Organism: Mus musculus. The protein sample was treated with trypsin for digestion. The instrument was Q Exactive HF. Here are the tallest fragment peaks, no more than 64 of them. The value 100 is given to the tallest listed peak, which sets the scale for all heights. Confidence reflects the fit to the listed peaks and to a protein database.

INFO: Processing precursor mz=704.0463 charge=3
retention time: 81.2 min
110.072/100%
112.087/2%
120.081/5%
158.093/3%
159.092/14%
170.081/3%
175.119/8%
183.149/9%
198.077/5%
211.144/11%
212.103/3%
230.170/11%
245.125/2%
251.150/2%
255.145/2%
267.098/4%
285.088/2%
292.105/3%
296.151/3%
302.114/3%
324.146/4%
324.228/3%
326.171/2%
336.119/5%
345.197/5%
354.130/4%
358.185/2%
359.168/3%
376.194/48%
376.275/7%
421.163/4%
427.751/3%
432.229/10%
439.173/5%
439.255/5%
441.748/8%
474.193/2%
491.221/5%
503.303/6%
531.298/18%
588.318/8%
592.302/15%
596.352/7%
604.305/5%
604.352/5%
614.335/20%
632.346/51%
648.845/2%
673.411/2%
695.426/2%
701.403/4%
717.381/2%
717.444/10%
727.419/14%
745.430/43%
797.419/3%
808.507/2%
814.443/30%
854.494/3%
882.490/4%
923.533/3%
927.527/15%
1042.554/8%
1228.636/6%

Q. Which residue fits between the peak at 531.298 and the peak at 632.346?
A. With a residue mass of 101.048, threonine (T) matches the gap of 101.048.

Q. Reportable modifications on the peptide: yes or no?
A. Yes, it carries a TMT 6/10/11-plex tag on the N-terminus.

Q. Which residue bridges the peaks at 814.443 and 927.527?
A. They sit 113.084 apart, and that matches leucine or isoleucine (L/I) (residue mass 113.084).

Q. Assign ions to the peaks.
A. {"y1": 175.119, "y4": 376.194, "y5": 491.221, "y6": 604.305, "y8": 814.443, "y9": 927.527, "y10": 1042.554, "y11": 1228.636, "b1": 345.197, "b2": 432.229, "b3": 531.298, "b4": 632.346, "b5": 745.430, "b6": 882.490, "b6(2+)": 441.748, "b8(2+)": 592.302, "b9(2+)": 648.845, "y1-NH3": 158.093, "y2-NH3": 245.125, "y4-H2O": 358.185, "y4-NH3": 359.168, "y5-NH3": 474.193, "y8-NH3": 797.419, "b4-H2O": 614.335, "b5-H2O": 727.419, "a3": 503.303, "a4": 604.352, "a6": 854.494, "internal LP-CO": 183.149, "internal LP": 211.144, "internal LH": 251.150, "internal HW-CO": 296.151, "internal WD": 302.114, "internal HW": 324.146, "internal LPL": 324.228, "internal DLP": 326.171, "internal HWD": 439.173, "internal DLPL": 439.255, "immonium H": 110.072, "immonium R-NH3": 112.087, "immonium W": 159.092, "tag ion": 230.170}

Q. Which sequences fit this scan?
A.
#1 (+229.16)-DSVTLHWDLPLIDGGSR [0.99]

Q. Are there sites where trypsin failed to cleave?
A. Zero.

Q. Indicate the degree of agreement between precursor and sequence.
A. With a calculated m/z of 704.0425, the error comes to +5.4 ppm.

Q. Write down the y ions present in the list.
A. y1, y4, y5, y6, y8, y9, y10 and y11.